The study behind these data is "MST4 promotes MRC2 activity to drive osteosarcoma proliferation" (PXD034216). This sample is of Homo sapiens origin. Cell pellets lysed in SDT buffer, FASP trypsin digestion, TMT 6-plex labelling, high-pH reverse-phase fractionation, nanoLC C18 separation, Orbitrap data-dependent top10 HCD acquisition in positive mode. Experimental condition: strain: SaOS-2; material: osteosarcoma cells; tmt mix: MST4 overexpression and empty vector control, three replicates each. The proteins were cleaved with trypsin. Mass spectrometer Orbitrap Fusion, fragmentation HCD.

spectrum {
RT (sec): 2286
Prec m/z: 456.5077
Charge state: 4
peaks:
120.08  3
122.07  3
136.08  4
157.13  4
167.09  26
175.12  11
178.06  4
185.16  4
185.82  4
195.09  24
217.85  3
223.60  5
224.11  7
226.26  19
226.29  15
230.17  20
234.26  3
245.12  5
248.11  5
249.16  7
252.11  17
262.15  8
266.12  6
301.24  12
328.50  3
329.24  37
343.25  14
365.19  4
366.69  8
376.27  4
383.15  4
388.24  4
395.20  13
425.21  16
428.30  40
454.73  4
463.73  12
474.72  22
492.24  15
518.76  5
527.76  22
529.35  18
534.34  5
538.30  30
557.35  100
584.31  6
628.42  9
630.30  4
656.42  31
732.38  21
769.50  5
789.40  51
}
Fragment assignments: 175.12 [y1+]; 262.15 [y2+]; 425.21 [y3+]; 538.30 [y4+]; 732.38 [y5+]; 366.69 [y5++]; 789.40 [y6+]; 395.20 [y6++]; 463.73 [y7++]; 492.24 [y8++]; 328.50 [y8+++]; 527.76 [y9++]; 584.31 [y10++]; 329.24 [b1+]; 428.30 [b2+]; 557.35 [b3+]; 656.42 [b4+]; 769.50 [b5+]; 245.12 [y2-NH3+]; 454.73 [y7-H2O++]; 518.76 [y9-H2O++]; 301.24 [a1+]; 529.35 [a3+]; 628.42 [a4+]; 167.09 [int(GH-CO)]; 195.09 [int(GH)]; 224.11 [int(GH(cam)-CO)]; 252.11 [int(GH(cam))]; 266.12 [int(AGH)]; 365.19 [int(GH(cam)L)]; 136.08 [imm(Y)]; 230.17 [cleaved tag]
Candidate: (tmt)-VVEVLAGHGH(cam)LYSR
Confidence: 90%
PTMs: a TMT 6/10/11-plex tag on the N-terminus and carbamidomethylation on H10 | Error: -2.0 ppm | Cleavages seen: 13 of 13 | Observed mass: 1822.002 Da | Order taken from the database: none